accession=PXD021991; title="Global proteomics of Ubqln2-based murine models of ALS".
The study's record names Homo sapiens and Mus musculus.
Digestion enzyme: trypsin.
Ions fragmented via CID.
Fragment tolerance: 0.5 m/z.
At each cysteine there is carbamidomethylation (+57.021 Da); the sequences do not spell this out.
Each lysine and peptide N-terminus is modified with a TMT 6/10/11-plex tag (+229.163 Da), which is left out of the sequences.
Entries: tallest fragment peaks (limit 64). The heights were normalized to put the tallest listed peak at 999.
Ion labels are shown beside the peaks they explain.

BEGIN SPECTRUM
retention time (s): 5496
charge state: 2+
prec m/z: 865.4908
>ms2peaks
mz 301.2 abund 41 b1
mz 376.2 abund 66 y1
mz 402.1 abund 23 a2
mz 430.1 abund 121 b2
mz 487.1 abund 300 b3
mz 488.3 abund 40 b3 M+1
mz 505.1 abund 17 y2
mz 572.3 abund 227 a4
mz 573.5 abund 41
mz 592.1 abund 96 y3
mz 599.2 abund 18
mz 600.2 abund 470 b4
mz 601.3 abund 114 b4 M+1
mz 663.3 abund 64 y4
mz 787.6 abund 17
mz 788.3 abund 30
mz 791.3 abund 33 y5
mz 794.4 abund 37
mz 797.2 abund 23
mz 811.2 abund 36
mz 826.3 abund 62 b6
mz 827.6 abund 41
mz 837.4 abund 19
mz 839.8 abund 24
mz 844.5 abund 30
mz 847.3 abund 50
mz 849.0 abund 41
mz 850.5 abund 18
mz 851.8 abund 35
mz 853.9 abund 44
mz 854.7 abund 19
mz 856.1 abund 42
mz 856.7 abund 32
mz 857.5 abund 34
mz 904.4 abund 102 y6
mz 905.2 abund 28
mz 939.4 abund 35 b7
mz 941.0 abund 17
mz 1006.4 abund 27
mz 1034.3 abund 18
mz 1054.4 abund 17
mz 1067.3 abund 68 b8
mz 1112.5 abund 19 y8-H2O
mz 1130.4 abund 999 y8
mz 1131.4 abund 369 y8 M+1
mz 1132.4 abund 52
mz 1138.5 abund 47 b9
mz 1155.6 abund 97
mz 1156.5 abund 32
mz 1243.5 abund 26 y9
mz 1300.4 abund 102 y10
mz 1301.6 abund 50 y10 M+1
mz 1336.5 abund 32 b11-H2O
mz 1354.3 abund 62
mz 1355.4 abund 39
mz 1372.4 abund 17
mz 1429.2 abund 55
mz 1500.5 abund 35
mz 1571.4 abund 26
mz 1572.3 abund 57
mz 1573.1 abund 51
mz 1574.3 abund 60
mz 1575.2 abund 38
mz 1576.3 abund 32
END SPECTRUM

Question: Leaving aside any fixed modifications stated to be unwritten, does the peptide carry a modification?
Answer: No.

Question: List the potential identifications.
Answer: AEGIPELQASEK
Confidence: 99%

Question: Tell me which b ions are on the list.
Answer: b1, b2, b3, b4, b6, b7, b8 and b9.

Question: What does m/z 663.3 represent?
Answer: The signal at m/z 663.3 corresponds to y4, namely the last 4 residues (ASEK), charge 1+.

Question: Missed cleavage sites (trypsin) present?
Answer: Missed sites: 0.

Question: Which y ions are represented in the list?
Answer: y1, y2, y3, y4, y5, y6, y8, y9 and y10.